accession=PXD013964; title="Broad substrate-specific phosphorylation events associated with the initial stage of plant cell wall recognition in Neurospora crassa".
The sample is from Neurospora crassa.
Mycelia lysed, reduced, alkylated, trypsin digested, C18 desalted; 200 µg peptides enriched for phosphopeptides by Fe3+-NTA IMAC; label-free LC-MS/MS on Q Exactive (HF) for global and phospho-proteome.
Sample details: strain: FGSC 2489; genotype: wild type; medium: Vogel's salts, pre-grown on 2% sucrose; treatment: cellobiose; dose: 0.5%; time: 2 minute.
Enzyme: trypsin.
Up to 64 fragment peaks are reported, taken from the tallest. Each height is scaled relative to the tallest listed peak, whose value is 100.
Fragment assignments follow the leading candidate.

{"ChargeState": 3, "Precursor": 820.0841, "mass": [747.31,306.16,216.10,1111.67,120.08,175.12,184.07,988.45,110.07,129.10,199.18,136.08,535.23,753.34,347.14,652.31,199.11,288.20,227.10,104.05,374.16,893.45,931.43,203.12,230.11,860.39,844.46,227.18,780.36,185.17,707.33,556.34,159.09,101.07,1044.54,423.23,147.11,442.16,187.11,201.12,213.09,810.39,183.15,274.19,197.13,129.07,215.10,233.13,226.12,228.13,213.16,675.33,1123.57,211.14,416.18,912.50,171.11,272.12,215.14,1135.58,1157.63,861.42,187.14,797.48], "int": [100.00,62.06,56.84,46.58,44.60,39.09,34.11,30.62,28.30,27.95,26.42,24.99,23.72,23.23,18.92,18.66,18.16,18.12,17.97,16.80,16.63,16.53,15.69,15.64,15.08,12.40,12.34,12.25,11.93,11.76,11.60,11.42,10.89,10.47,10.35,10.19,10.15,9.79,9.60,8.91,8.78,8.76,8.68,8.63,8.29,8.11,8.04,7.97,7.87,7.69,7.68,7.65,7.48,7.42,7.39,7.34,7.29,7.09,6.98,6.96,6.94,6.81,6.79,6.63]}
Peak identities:
y1+ +R	175.12
y2+ +M	306.16
y4+ +ND	535.23
y6+ +PD	747.31
y6++	374.16
y7+ +I	860.39
y8+ +A	931.43
y9+ +G	988.45
b2+ +TN	216.10
b3+ +M	347.14
b9+	1044.54
b10+ +L	1157.63
internal VGA	228.13
internal DVG	272.12
internal PDND	442.16
Imm-M	104.05
Peptide call: TNMLDIDKLLVDVGAIPDNDMR
Match confidence: 99%
Formula: C104H176N28O36S2 | Theoretical neutral mass: 2457.2243 Da | Mass error: +2.5 ppm | Matched intensity: 39% | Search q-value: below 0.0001 | Protein: Phosducin family protein (NCU00617, Q7SI34) | Species: Neurospora crassa | Order not fixed by the main ion series: T1-N2, L4-L9, V11-V13, P17-D18, N19-D20